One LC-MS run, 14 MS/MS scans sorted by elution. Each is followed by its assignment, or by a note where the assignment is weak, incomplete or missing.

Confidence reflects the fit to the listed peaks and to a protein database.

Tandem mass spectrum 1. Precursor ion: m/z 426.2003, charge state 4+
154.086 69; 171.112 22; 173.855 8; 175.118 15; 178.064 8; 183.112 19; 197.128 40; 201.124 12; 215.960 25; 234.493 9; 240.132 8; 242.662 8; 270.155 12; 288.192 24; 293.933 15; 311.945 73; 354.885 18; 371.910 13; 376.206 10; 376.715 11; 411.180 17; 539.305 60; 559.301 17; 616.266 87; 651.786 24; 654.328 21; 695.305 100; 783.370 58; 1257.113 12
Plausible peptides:
#1 AAGLSAC[+57.0215]C[+57.0215]KEDAVH[+57.0215]R, 0.70
#2 none of these, 0.30
Precursor neutral mass: 1700.772 Da
Fragment annotation:
| m/z | ion |
|---|---|
| 171.11 | int. GL |
| 175.12 | y1 |
| 183.11 | int. LS-H2O |
| 201.12 | int. LS |
| 270.16 | y4^2 |
| 411.18 | y9^3 |
| 539.31 | y4 |
| 616.27 | y9^2 |
| 651.79 | y10^2 |
| 654.33 | y5 |
| 695.31 | y11^2 |
| 783.37 | y6 |

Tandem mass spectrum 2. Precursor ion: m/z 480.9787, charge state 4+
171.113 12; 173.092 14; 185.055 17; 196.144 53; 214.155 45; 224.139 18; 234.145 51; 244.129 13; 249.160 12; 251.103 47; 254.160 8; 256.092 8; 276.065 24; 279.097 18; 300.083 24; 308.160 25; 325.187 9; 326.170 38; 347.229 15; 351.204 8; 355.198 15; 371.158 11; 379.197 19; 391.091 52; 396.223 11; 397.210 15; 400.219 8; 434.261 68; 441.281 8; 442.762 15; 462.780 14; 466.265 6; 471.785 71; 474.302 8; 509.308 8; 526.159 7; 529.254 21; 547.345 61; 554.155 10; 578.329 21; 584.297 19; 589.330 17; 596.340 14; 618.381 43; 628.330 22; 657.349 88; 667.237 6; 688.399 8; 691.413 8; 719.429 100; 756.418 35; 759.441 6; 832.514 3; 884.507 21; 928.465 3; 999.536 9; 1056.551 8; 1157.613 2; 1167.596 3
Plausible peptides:
#1 DC[+57.0215]DYLPTGN[+0.9840]KVPRPC[+57.0215]K, 0.98
Calculated monoisotopic mass: 1919.8870 Da | Precursor mass error: -0.7 ppm | Matched intensity: 22% | Backbone bonds with an ion: 10 of 15 | From protein: Kininogen (LOC106584303, A0A1S3PBB7) | Taxon: Salmo salar | Precursor neutral mass: 1919.886 Da | Residues the ladder does not order: D1-C2, P12-K16
Fragment annotation:
| m/z | ion |
|---|---|
| 276.07 | b2 |
| 371.16 | int. PTGN[+0.9840] |
| 391.09 | b3 |
| 400.22 | int. GN[+0.9840]KV |
| 442.76 | y7^2 |
| 526.16 | a4 |
| 554.16 | b4 |
| 657.35 | y5 |
| 667.24 | b5 |
| 756.42 | y6 |
| 884.51 | y7 |
| 999.54 | y8 |
| 1056.55 | y9 |
| 1157.61 | y10 |

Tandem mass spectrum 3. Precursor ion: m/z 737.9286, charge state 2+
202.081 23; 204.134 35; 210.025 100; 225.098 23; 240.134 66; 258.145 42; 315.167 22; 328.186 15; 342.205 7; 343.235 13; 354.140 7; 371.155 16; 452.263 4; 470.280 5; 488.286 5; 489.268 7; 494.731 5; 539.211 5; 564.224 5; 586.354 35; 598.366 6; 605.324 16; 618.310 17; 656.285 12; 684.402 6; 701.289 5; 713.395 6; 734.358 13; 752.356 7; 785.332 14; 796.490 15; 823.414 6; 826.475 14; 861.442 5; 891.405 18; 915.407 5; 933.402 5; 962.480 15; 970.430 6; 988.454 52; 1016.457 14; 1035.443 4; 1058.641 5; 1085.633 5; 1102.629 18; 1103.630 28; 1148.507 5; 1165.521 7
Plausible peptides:
#1 GSLILYLDKVSHK picked at isotope +2, 0.99
Calculated monoisotopic mass: 1471.8399 Da | Matched intensity: 19% | Backbone bonds with an ion: 4 of 12 | Precursor neutral mass: 1473.843 Da (M+2 peak) | Residues the ladder does not order: G1-L3, I4-Y6, K9-K13
Fragment annotation:
| m/z | ion |
|---|---|
| 240.13 | b3-H2O |
| 258.15 | b3 |
| 452.26 | y4-H2O |
| 598.37 | y5 |
| 713.40 | y6 |
| 826.48 | y7 |
| 1085.63 | b10-NH3 |

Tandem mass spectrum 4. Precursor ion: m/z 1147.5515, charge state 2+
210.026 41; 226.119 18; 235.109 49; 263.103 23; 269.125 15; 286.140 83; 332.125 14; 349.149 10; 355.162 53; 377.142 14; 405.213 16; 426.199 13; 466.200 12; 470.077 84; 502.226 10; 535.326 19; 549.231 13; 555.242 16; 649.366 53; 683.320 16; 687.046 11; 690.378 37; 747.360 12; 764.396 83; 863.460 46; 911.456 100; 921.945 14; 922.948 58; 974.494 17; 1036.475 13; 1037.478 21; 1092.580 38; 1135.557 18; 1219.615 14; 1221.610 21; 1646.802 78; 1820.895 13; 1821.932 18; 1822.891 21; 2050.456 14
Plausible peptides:
#1 AVDFSQPQEAETQVN[+0.9840]NFIQK, 0.85
#2 none of these, 0.15
Calculated monoisotopic mass: 2293.0863 Da | Precursor mass error: +1.0 ppm | Matched intensity: 57% | Backbone bonds with an ion: 8 of 19 | From protein: Angiotensinogen (ANGT, B5X4A7) | Taxon: Salmo salar | Precursor neutral mass: 2293.088 Da | Residues the ladder does not order: A1-D3, F4-Q6, P7-A10, T12-Q13, F17-K20
Fragment annotation:
| m/z | ion |
|---|---|
| 226.12 | int. QP |
| 235.11 | int. FS |
| 263.10 | int. DF |
| 286.14 | b3 |
| 355.16 | int. PQE |
| 426.20 | int. PQEA |
| 502.23 | b5-H2O |
| 535.33 | y4 |
| 555.24 | int. PQEAE |
| 649.37 | y5 |
| 747.36 | y6-NH3 |
| 764.40 | y6 |
| 863.46 | y7 |
| 922.95 | y16-NH3^2 |
| 974.49 | y8-NH3 |
| 1092.58 | y9 |
| 1221.61 | y10 |
| 1646.80 | y14 |

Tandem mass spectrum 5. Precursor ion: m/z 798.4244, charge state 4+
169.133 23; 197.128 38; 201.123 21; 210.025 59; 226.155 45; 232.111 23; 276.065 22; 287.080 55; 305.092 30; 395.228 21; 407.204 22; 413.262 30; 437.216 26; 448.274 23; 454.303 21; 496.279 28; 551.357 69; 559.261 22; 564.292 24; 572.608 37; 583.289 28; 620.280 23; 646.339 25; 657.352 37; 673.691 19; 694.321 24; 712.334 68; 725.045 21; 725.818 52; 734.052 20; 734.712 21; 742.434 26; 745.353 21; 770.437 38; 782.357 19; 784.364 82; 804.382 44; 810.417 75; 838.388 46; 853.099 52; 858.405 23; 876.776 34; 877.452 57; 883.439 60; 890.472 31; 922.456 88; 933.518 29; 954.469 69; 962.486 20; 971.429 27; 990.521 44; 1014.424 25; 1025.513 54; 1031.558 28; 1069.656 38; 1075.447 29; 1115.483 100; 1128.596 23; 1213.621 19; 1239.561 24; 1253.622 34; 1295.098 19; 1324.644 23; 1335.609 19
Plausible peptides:
#1 ARMAGLGLYGHYVRPHVGTYLDEAITSIK picked at isotope +2, 0.90
Calculated monoisotopic mass: 3187.6601 Da | Matched intensity: 15% | Backbone bonds with an ion: 10 of 28 | Precursor neutral mass: 3189.668 Da (M+2 peak) | Residues the ladder does not order: A1-G7, Y12-H16, V17-Y20, L21-E23, T26-K29
Fragment annotation:
| m/z | ion |
|---|---|
| 448.27 | y4 |
| 564.29 | b11^2 |
| 657.35 | b7 |
| 734.05 | b20^3 |
| 770.44 | b8 |
| 853.10 | b23^3 |
| 876.78 | b24^3 |
| 890.47 | b16^2 |
| 990.52 | b10 |
| 1031.56 | y18^2 |
| 1128.60 | y20^2 |

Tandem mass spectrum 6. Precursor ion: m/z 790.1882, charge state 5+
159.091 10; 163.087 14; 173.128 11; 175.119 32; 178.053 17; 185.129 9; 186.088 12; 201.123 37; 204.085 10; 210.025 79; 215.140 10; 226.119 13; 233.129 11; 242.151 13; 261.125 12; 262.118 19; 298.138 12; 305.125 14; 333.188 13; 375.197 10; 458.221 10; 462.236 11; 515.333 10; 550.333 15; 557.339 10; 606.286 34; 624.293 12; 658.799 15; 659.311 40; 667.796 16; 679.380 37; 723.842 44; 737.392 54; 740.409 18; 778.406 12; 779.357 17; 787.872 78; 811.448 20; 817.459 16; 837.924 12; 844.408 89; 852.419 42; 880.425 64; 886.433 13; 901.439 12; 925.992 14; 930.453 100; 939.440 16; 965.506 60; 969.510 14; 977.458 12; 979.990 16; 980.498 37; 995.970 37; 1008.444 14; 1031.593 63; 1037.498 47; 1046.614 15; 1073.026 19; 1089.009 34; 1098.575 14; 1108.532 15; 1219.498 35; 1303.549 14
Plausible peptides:
#1 LRDIQNAASQQFNENAADVTALQEQLEAREEESAR picked at isotope +2, 0.80
#2 LRDIQNAASQQFN[+0.9840]ENAADVTALQEQLEAREEESAR picked at isotope +1, 0.05
#3 none of these, 0.15
From protein: Leucine-rich repeat-containing protein DDB_G0290503 isoform X1 (LOC106569441, A0ABM3CUI0) | Taxon: Salmo salar | Precursor neutral mass: 3945.905 Da (M+2 peak)
Fragment annotation, assuming the first:
| m/z | ion |
|---|---|
| 175.12 | y1 |
| 333.19 | y3 |
| 462.24 | y4 |
| 659.31 | y11^2 |
| 723.84 | y12^2 |
| 740.41 | b6 |
| 779.36 | y13-NH3^2 |
| 787.87 | y13^2 |
| 811.45 | b7 |
| 844.41 | y14^2 |
| 930.45 | y16^2 |
| 969.51 | b9 |
| 979.99 | y17^2 |
| 980.50 | y17^2+i |
| 1037.50 | y18^2 |
| 1073.03 | y19^2 |
| 1108.53 | y20^2 |

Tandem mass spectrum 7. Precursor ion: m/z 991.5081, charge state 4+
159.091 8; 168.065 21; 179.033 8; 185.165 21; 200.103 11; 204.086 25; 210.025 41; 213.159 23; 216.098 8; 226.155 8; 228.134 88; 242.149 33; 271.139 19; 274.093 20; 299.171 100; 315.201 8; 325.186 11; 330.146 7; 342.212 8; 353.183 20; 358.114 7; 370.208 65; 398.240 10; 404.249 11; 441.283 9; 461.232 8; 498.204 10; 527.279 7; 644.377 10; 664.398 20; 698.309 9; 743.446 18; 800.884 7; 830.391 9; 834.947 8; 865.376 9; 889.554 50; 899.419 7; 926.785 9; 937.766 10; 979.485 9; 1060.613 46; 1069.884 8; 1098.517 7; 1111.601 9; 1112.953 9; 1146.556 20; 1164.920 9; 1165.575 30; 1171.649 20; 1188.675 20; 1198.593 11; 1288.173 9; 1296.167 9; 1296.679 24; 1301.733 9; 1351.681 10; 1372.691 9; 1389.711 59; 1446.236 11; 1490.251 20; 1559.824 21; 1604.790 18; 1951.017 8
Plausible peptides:
#1 VQAAVGPMTESLGEGQGQAAKDYIEELQGNPKFLSAVK picked at isotope +2, 0.50
#2 VQAAVGPMTESLGEGQ[+0.9840]GQAAKDYIEELQGNPKFLSAVK picked at isotope +1, 0.20
#3 VQAAVGPMTESLGEGQGQ[+0.9840]AAKDYIEELQGNPKFLSAVK picked at isotope +1, 0.15
From protein: Apolipoprotein A-II (apoa2, A0A1S3N7Q2) | Taxon: Salmo salar | Precursor neutral mass: 3962.003 Da (M+2 peak)
Fragment annotation, assuming the first:
| m/z | ion |
|---|---|
| 200.10 | int. QA |
| 226.16 | int. PK |
| 228.13 | b2 |
| 242.15 | int. LQ |
| 271.14 | int. QAA |
| 299.17 | b3 |
| 325.19 | int. AVGP |
| 330.15 | int. PMT |
| 342.21 | a4 |
| 353.18 | b4-NH3 |
| 370.21 | b4 |
| 404.25 | y4 |
| 644.38 | int. PKFLSA |
| 664.40 | y6 |
| 889.55 | y8 |
| 1060.61 | y10 |
| 1069.88 | y30^3 |
| 1164.92 | y33^3 |
| 1171.65 | y11-NH3 |
| 1188.68 | y11 |
| 1296.17 | y24^2 |
| 1296.68 | y24^2+i |
| 1301.73 | y12 |
| 1351.68 | y25-H2O^2 |
| 1559.82 | y14 |
| 1951.02 | y17 |

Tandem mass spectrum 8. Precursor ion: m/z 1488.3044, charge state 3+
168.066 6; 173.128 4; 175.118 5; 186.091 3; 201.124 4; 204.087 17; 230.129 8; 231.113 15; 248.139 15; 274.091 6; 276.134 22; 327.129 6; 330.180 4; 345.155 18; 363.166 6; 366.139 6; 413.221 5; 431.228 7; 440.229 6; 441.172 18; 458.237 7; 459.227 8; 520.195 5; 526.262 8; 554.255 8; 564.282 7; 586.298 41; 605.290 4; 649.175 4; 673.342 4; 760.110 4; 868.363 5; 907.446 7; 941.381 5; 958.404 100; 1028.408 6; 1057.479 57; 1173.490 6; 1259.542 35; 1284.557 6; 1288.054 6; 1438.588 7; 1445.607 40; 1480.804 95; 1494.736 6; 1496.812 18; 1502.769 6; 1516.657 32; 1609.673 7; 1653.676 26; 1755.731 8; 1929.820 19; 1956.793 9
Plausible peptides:
#1 QFSLEPDNNISGGVEGEDC[+57.0215]VVMESN[+0.9840]THAWSDVPC[+57.0215]DFTYR, 0.70
#2 none of these, 0.30
Precursor neutral mass: 4461.891 Da
Fragment annotation:
| m/z | ion |
|---|---|
| 173.13 | int. SL-CO |
| 175.12 | y1 |
| 201.12 | int. SL |
| 248.14 | a2 |
| 276.13 | b2 |
| 327.13 | int. PDN |
| 345.16 | b3-H2O |
| 363.17 | b3 |
| 441.17 | int. PDNN |
| 458.24 | b4-H2O |
| 459.23 | b4-NH3 |
| 554.26 | int. PDNNI |
| 586.30 | y4 |
| 605.29 | b5 |
| 941.38 | y7-NH3 |
| 958.40 | y7 |
| 1057.48 | y8 |
| 1259.54 | y10 |
| 1288.05 | y21^2 |
| 1438.59 | y24^2 |
| 1445.61 | y11 |
| 1516.66 | y12 |
| 1609.67 | y28^2 |
| 1929.82 | y34^2 |
| 1956.79 | y16 |

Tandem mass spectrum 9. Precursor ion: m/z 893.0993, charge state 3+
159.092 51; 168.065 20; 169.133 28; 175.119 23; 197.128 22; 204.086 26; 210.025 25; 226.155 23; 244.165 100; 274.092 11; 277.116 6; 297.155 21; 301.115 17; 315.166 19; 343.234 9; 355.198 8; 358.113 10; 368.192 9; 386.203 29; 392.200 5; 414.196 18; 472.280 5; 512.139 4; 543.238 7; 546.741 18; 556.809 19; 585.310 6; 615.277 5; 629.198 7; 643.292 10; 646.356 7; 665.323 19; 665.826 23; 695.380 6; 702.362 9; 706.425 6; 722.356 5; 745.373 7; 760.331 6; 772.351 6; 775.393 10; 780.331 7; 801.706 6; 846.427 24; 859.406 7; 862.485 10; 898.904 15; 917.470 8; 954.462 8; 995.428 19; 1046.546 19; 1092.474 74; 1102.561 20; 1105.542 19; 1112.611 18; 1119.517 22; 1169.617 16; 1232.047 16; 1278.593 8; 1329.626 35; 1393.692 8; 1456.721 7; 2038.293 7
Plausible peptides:
#1 AGN[+0.9840]GLESYTM[+15.9949]AVNHLADLTTEEVPK, 0.80
#2 AGN[+0.9840]GLESYTMAVNH[+15.9949]LADLTTEEVPK, 0.05
#3 none of these, 0.15
From protein: Cystein proteinase inhibitor protein salarin (salarin, Q70SU8) | Taxon: Salmo salar | Precursor neutral mass: 2676.276 Da
Fragment annotation, assuming the first:
| m/z | ion |
|---|---|
| 226.16 | y2-H2O |
| 244.17 | y2 |
| 301.12 | b4 |
| 343.23 | y3 |
| 386.20 | a5 |
| 414.20 | b5 |
| 472.28 | y4 |
| 543.24 | b6 |
| 702.36 | y6 |
| 1102.56 | y10 |

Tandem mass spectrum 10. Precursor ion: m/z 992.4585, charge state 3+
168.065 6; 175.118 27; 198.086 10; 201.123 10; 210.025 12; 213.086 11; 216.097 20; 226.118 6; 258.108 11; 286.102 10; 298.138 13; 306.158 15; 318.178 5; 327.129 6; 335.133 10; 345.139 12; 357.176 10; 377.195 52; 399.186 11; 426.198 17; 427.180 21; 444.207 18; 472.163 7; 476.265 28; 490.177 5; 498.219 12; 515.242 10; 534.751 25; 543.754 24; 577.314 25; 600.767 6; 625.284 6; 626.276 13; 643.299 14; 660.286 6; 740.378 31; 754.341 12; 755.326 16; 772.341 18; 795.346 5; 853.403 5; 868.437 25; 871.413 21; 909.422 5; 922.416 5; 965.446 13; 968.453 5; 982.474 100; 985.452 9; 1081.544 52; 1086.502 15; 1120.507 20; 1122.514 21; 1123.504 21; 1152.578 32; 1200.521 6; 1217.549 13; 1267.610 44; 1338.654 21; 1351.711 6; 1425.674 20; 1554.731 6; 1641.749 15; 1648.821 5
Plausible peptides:
#1 QSEVAQEVNTM[+15.9949]VSESADAVNQYTVAMR picked at isotope +2, 0.99
Calculated monoisotopic mass: 2972.3492 Da | Matched intensity: 74% | Backbone bonds with an ion: 24 of 26 | From protein: Apolipoprotein A-IV (APOA4, B5XCQ3) | Taxon: Salmo salar | Precursor neutral mass: 2974.354 Da (M+2 peak) | Residues the ladder does not order: Q1-S2, M11-V12
Fragment annotation:
| m/z | ion |
|---|---|
| 175.12 | y1 |
| 198.09 | b2-H2O |
| 201.12 | int. TV |
| 216.10 | b2 |
| 258.11 | int. QE |
| 306.16 | y2 |
| 327.13 | b3-H2O |
| 345.14 | b3 |
| 357.18 | int. QEV |
| 377.20 | y3 |
| 426.20 | b4-H2O |
| 427.18 | b4-NH3 |
| 444.21 | b4 |
| 476.27 | y4 |
| 498.22 | b5-NH3 |
| 515.24 | b5 |
| 577.31 | y5 |
| 626.28 | b6-NH3 |
| 643.30 | b6 |
| 740.38 | y6 |
| 754.34 | b7-H2O |
| 755.33 | b7-NH3 |
| 772.34 | b7 |
| 853.40 | b8-H2O |
| 868.44 | y7 |
| 871.41 | b8 |
| 965.45 | y8-NH3 |
| 982.47 | y8 |
| 985.45 | b9 |
| 1081.54 | y9 |
| 1086.50 | b10 |
| 1152.58 | y10 |
| 1267.61 | y11 |
| 1338.65 | y12 |
| 1425.67 | y13 |
| 1554.73 | y14 |
| 1641.75 | y15 |

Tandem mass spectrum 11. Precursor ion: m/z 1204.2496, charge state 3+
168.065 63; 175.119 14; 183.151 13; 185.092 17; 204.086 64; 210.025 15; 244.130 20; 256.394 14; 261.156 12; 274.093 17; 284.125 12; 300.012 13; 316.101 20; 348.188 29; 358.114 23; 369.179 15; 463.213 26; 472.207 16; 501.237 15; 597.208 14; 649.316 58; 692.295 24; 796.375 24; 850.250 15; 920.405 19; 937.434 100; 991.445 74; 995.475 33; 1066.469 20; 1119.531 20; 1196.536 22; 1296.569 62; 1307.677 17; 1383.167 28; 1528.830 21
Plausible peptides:
#1 YIDHYDIAPNKVFLYFAEITEEPQC[+57.0215]VMFR picked at isotope +2, 0.85
#2 none of these, 0.15
Calculated monoisotopic mass: 3607.7156 Da | Matched intensity: 38% | Backbone bonds with an ion: 7 of 28 | From protein: Complement C4-B (LOC106581002, A0A1S3NRS7) | Taxon: Salmo salar | Precursor neutral mass: 3609.727 Da (M+2 peak) | Residues the ladder does not order: Y1-Y5, D6-I7, P9-I19, T20-E21, P23-F28
Fragment annotation:
| m/z | ion |
|---|---|
| 175.12 | y1 |
| 463.21 | int. YDIA |
| 692.30 | b5 |
| 796.38 | y13-H2O^2 |
| 920.41 | b7 |
| 937.43 | y7 |
| 991.45 | b8 |
| 1066.47 | y8 |
| 1296.57 | y10 |

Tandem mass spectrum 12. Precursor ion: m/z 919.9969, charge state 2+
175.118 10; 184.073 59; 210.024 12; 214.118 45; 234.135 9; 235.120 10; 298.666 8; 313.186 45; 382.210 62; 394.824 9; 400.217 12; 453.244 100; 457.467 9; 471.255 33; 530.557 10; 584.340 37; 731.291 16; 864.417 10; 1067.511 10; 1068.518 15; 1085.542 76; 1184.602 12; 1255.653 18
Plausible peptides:
#1 [+43.0058]-GIVSALAVPLLEEENNK, 0.40
#2 none of these, 0.60
Precursor neutral mass: 1837.979 Da
Fragment annotation:
| m/z | ion |
|---|---|
| 214.12 | b2 |
| 313.19 | b3 |
| 382.21 | b4-H2O |
| 400.22 | b4 |
| 453.24 | b5-H2O |
| 471.26 | b5 |
| 584.34 | b6 |
| 1068.52 | y9-NH3 |
| 1085.54 | y9 |
| 1184.60 | y10 |
| 1255.65 | y11 |

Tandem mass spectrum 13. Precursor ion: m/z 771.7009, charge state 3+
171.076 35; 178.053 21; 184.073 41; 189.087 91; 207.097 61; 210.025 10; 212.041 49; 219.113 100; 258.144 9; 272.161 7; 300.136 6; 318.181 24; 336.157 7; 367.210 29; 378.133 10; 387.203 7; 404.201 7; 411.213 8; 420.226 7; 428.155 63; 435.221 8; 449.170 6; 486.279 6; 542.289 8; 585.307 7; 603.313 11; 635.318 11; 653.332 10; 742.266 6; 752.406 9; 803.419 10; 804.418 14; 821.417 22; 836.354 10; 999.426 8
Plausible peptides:
#1 FAVSTFVSVLTEM[+15.9949]ASSC[+57.0215]TGLST picked at isotope +2, 0.60
#2 none of these, 0.40
Precursor neutral mass: 2312.081 Da (M+2 peak)
Fragment annotation:
| m/z | ion |
|---|---|
| 189.09 | y2-H2O |
| 207.10 | y2 |
| 219.11 | b2 |
| 258.14 | int. AVS |
| 272.16 | int. TGL |
| 318.18 | b3 |
| 336.16 | int. STF |
| 378.13 | int. TEM[+15.9949] |
| 387.20 | b4-H2O |
| 435.22 | int. VSTF |
| 449.17 | int. TEM[+15.9949]A |
| 635.32 | b6-H2O |
| 653.33 | b6 |
| 821.42 | b8-H2O |

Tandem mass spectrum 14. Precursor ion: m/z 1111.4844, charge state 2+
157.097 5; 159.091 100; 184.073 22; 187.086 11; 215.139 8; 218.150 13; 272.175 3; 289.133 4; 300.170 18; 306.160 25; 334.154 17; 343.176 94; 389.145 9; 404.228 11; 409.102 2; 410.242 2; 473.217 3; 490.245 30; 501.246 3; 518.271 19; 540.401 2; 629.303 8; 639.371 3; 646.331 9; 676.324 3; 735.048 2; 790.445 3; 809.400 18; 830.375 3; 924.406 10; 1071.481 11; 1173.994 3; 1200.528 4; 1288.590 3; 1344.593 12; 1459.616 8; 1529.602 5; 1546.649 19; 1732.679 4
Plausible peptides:
#1 [+43.0058]-LWFWSDGSEFDYQNWAK, 0.85
#2 none of these, 0.15
Calculated monoisotopic mass: 2220.9541 Da | Precursor mass error: +0.1 ppm | Matched intensity: 80% | Backbone bonds with an ion: 13 of 16 | Precursor neutral mass: 2220.954 Da | Residues the ladder does not order: G7-S8, F10-D11, A16-K17
Fragment annotation:
| m/z | ion |
|---|---|
| 157.10 | b1 |
| 159.09 | Imm-W |
| 218.15 | y2 |
| 306.16 | int. WF-CO |
| 334.15 | int. WF |
| 343.18 | b2 |
| 389.15 | int. WSD |
| 404.23 | y3 |
| 490.25 | b3 |
| 501.25 | y4-NH3 |
| 518.27 | y4 |
| 629.30 | y5-NH3 |
| 646.33 | y5 |
| 676.32 | b4 |
| 809.40 | y6 |
| 1071.48 | y8 |
| 1200.53 | y9 |
| 1344.59 | y11 |
| 1459.62 | y12 |
| 1529.60 | y13-NH3 |
| 1546.65 | y13 |

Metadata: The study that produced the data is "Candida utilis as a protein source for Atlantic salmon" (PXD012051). The sample was sourced from Salmo salar. Conditions of this sample: material: blood plasma. Protease for the digest: trypsin. For these measurements the instrument was Q Exactive.